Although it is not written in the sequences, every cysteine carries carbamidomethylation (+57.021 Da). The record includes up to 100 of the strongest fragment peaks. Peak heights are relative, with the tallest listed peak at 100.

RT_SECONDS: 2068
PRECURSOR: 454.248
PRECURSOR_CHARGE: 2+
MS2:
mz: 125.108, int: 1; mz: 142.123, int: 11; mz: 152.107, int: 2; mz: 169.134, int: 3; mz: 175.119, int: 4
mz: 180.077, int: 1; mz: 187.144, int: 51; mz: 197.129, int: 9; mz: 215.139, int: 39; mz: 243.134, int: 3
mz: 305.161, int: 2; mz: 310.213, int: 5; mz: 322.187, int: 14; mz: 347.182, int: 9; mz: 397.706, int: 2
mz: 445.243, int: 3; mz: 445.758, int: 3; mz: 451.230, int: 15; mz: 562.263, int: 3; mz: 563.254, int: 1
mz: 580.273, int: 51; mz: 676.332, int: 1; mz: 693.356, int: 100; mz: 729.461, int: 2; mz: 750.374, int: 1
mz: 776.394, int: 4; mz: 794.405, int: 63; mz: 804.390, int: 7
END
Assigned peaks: y_1 175.119, a_2 187.144, b_2-H2O 197.129, b_2 215.139, internal IE 243.134, y_2-NH3 305.161, b_3-H2O 310.213, y_2 322.187, y_5²⁺ 347.182, y_6²⁺ 397.706, prec-H2O²⁺ 445.243, y_3 451.230, y_4-H2O 562.263, y_4 580.273, y_5-NH3 676.332, y_5 693.356, y_6-H2O 776.394, y_6 794.405
Top hit: ITIEEFR
Confidence: 99%
Elemental formula: C41H66N10O13 | Calculated mass: 906.4811 Da | Share of listed intensity explained: 92% | Bond coverage: 6 of 6 | Precursor neutral mass: 906.481 Da | Order taken from the database: none

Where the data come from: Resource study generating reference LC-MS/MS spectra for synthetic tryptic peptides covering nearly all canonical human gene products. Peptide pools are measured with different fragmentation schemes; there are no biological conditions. Sample details: run type: standard. Fragmentation mode: HCD. Source: synthetic peptides.